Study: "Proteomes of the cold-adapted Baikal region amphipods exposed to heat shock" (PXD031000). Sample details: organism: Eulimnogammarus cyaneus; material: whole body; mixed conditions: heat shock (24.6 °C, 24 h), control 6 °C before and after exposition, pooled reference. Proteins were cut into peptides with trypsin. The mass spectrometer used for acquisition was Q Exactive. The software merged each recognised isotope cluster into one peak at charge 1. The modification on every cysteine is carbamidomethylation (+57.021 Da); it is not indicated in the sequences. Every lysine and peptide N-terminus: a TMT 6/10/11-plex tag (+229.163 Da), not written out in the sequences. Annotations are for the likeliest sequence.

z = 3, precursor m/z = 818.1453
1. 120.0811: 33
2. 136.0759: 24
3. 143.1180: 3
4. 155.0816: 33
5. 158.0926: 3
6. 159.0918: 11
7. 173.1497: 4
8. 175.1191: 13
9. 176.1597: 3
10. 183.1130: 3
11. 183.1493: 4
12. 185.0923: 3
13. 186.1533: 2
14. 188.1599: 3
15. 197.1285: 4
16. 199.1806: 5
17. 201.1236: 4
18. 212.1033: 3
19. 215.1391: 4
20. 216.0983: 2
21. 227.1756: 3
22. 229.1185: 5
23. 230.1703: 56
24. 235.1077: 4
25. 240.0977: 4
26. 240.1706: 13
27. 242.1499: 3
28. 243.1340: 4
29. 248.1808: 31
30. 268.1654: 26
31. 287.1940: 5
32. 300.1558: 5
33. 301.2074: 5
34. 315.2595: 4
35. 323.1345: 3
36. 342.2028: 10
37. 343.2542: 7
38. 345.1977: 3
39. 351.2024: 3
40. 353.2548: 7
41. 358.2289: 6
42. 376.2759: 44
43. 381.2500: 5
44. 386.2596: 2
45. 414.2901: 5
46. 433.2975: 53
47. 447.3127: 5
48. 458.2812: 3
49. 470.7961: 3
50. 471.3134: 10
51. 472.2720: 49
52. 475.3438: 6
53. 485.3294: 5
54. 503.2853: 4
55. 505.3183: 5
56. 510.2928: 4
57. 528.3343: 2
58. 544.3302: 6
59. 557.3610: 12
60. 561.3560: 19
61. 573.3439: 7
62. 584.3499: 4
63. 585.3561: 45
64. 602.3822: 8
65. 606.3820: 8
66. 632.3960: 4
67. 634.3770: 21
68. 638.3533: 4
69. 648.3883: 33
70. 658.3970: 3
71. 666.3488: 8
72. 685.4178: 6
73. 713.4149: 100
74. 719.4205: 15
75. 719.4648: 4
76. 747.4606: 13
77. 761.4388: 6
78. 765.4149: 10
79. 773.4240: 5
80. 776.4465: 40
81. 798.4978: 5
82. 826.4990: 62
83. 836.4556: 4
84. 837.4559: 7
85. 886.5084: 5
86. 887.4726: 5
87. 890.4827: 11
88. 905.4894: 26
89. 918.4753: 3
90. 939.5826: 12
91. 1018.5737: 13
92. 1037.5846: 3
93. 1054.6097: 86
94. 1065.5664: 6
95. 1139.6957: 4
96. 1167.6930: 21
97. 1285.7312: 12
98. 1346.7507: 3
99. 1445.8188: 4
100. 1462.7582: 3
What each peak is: int(PG) at 155.0816; int(LL-28) at 199.1806; int(LD-28) at 201.1236; int(IE-28) at 215.1391; int(SQ) at 216.0983; int(LL) at 227.1756; int(LD) at 229.1185; cleaved tag at 230.1703; int(IQ) at 242.1499; int(IE) at 243.1340; int(LPG) at 268.1654; b(1) at 287.1940; int(IEG) at 300.1558; int(LLD) at 342.2028; b(2) at 358.2289; y(1) at 376.2759; int(LPGI) at 381.2500; y(2) at 433.2975; b(3) at 472.2720; int(PGIIE) at 510.2928; y(3)-17 at 544.3302; a(4) at 557.3610; y(3) at 561.3560; b(4) at 585.3561; y(4) at 648.3883; a(5) at 685.4178; b(5) at 713.4149; y(5) at 719.4205; y(6) at 776.4465; b(6) at 826.4990; y(7)-18 at 887.4726; y(7) at 905.4894; b(7) at 939.5826; y(8) at 1018.5737; b(8)-17 at 1037.5846; b(8) at 1054.6097; a(9) at 1139.6957; b(9) at 1167.6930; y(11) at 1285.7312
Best match: GANIQLLDLPGIIEGASQGK (very high, 99%)
Molecular formula: C103[13C]8H188N26[15N]2O33 | Theoretical neutral mass: 2451.4103 Da | Mass error: +1.5 ppm | Stretches of unproven order: P10-I12